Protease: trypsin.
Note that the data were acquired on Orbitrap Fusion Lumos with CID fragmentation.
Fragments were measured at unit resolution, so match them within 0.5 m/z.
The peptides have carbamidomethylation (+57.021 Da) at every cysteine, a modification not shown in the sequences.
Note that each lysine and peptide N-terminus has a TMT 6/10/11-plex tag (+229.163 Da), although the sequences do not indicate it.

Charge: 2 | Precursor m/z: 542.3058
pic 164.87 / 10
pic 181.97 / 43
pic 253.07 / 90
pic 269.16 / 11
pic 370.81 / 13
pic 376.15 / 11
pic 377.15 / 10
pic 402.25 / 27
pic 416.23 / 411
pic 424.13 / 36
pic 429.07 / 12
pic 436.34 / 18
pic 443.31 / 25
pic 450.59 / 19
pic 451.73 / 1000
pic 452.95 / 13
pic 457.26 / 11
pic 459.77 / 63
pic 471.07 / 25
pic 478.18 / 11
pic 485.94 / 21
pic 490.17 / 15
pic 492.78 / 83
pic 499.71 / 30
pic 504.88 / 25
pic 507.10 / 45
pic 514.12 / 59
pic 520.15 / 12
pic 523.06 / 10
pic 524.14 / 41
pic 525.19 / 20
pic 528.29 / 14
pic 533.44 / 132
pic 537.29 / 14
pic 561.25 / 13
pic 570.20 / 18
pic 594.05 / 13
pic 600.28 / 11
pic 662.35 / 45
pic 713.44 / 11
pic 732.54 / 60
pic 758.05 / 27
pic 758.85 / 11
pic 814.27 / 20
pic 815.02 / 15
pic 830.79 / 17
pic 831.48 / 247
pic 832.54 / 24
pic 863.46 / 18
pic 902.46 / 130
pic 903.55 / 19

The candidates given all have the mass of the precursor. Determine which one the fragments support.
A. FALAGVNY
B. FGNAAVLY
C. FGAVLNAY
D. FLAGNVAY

FLAGNVAY, listed as D.

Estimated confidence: near certain
Peak assignments:
b6	831.48
precursor-18^2+	533.44
b7	902.46
y2	253.07
b5	732.54
y1	181.97
b6 13C	832.54
b7 13C	903.55